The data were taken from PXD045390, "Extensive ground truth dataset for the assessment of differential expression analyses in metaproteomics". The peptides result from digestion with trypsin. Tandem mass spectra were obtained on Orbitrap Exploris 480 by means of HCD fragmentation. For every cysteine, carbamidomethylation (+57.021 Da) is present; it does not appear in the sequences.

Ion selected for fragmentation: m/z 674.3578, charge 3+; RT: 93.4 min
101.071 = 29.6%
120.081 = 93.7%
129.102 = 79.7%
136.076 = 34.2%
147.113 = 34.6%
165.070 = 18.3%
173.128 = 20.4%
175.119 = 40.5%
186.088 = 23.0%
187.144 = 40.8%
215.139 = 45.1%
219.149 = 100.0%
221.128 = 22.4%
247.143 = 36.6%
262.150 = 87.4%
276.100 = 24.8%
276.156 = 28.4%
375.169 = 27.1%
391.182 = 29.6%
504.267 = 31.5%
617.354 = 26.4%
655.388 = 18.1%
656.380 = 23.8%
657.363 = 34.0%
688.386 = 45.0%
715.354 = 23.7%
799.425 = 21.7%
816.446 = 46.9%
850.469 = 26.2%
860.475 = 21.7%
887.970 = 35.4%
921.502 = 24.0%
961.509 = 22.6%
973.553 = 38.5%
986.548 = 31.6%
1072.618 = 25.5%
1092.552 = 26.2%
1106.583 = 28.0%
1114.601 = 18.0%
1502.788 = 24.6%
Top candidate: VFGSKPGAYGAGLQALIDEK
Est. probability: 99%
Next best: none in contention
Modifications: none | Molecular formula: C92H145N23O28 | Calculated monoisotopic mass: 2020.0629 Da | Cleavages seen: 13 of 19 | Observed mass: 2020.052 Da | Order taken from the database: G3-K5, P6-Y9, G10-A11
Assigned peaks: 219.149 (a2), 120.081 (immonium F), 129.102 (y1-H2O), 816.446 (y7), 688.386 (y6), 247.143 (b2), 887.970 (y18²⁺), 147.113 (y1), 136.076 (immonium Y), 986.548 (y9), 504.267 (y4), 101.071 (immonium Q), 391.182 (y3), 276.156 (y2), 617.354 (y5), 1092.552 (b12), 1502.788 (y15), 186.088 (int GAG), 961.509 (y19²⁺), 799.425 (y7-NH3), 1114.601 (y11)